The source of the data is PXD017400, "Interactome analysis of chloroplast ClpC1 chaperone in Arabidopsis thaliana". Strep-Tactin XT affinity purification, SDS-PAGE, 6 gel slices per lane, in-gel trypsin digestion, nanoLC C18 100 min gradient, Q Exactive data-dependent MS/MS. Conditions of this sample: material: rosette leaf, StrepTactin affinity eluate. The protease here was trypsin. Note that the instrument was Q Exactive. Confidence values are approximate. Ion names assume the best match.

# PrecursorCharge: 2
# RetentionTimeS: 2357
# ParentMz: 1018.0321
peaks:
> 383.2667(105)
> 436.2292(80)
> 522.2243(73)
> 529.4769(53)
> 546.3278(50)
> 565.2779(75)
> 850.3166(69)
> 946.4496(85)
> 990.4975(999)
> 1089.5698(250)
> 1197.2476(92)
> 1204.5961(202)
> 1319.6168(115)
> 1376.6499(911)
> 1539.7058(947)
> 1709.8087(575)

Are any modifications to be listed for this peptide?
No, there is none to report.

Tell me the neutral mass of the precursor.
2034.050 Da; that is (m/z − 1.00728) times 2.

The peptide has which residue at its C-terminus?
Residue: arginine (R).

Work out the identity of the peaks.
mz,ion
383.2667,b4+
436.2292,y3+
565.2779,y4+
990.4975,y8+
1089.5698,y9+
1204.5961,y10+
1319.6168,y11+
1376.6499,y12+
1539.7058,y13+
1709.8087,y15+

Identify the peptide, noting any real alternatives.
IVIGLYGDDVPQTVENFR - confident, 99%

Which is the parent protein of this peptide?
Photosynthetic NDH subunit of lumenal location 5, chloroplastic (PNSL5, Q9ASS6), residues 109 to 126.

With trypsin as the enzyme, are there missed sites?
None.